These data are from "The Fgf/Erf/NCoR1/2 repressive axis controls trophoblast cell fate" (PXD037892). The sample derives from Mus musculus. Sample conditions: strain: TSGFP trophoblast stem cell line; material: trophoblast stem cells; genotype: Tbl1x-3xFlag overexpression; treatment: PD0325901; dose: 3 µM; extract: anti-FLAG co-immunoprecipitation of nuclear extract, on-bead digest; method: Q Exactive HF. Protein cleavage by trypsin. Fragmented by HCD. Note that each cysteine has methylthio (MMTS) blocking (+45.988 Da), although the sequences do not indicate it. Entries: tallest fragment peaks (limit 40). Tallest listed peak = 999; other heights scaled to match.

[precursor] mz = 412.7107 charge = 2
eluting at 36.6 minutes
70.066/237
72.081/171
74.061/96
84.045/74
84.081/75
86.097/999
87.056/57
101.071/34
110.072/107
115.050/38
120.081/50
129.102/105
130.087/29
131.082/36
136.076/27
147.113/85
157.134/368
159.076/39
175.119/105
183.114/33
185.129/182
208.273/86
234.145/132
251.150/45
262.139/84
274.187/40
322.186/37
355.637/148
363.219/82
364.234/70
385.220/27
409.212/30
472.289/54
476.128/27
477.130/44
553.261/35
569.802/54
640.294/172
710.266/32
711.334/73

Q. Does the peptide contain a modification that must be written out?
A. None to report.

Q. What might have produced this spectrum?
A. LASGSFDK
Confidence: 99%

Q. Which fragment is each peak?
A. immonium K-NH3 (84.081) | immonium L/I (86.097) | immonium F (120.081) | y(1)-H2O (129.102) | y(1)-NH3 (130.087) | int(AS-CO) (131.082) | y(1) (147.113) | a(2) (157.134) | int(AS) (159.076) | b(2) (185.129) | y(2) (262.139) | y(3) (409.212) | y(5) (553.261) | y(6) (640.294) | y(7) (711.334)